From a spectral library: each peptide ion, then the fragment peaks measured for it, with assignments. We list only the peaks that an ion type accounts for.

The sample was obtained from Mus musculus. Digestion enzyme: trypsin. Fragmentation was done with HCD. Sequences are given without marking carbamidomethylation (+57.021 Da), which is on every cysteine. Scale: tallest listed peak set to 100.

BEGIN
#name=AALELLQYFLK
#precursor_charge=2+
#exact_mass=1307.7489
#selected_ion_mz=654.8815
m/z  Abundance %  Annotation
570.330  50  y4
698.385  37  y5
811.472  76  y6
924.549  100  y7
1053.600  70  y8
END
Estimated probability: 99%

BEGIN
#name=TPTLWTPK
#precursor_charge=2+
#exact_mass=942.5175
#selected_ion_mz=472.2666
m/z  Abundance %  Annotation
129.102  13  y1-H2O
147.113  12  y1
159.092  11  Imm-W
171.113  41  a2
181.098  10  b2-H2O
187.145  13  int. TL-CO
199.107  23  b2
215.138  9  int. TL
226.154  20  y2-H2O
244.166  100  y2
345.213  23  y3
401.218  10  int. TLW
412.741  9  y7-H2O^2
421.745  22  y7^2
513.288  11  y4-H2O
531.298  18  y4
644.379  32  y5
745.425  57  y6
END
Estimated probability: 99%